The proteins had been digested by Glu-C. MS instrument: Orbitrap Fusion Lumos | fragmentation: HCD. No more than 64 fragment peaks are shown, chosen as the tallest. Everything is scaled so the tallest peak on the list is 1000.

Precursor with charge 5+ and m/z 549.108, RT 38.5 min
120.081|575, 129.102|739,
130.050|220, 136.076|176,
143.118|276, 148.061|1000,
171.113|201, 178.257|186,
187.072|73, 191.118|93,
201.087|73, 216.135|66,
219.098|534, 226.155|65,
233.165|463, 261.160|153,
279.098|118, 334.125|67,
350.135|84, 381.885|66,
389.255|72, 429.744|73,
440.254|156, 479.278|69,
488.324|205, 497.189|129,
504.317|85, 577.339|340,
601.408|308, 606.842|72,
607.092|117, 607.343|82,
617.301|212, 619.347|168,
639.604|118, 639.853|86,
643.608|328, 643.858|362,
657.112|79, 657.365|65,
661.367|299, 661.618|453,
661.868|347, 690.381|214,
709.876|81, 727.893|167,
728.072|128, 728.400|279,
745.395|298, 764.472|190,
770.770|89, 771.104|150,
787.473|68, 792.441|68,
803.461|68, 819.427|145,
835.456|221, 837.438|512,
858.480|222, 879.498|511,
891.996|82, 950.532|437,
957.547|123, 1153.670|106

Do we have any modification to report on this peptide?
No, none to report.

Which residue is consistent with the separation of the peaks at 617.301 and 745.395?
For a gap of 128.094, the match is lysine (K), with residue mass 128.095.

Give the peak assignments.
148.061	y1
120.081	immonium F
219.098	y2
577.339	y10 2+
661.367	b6
745.395	y6
728.400	y12 2+ isotope
143.118	a2
858.480	y7
835.456	y14 2+
130.050	y1-H2O
617.301	y5
171.113	b2
727.893	y12 2+
771.104	y20 3+ isotope
728.072	y19 3+
957.547	y8
1153.670	y10
770.770	y20 3+
891.996	y15 2+
201.087	y2-H2O
429.744	y7 2+
479.278	y8 2+
216.135	int SK

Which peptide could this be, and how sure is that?
1) VAFNKTAQVLSKWDPVVLKNRQAE | 99%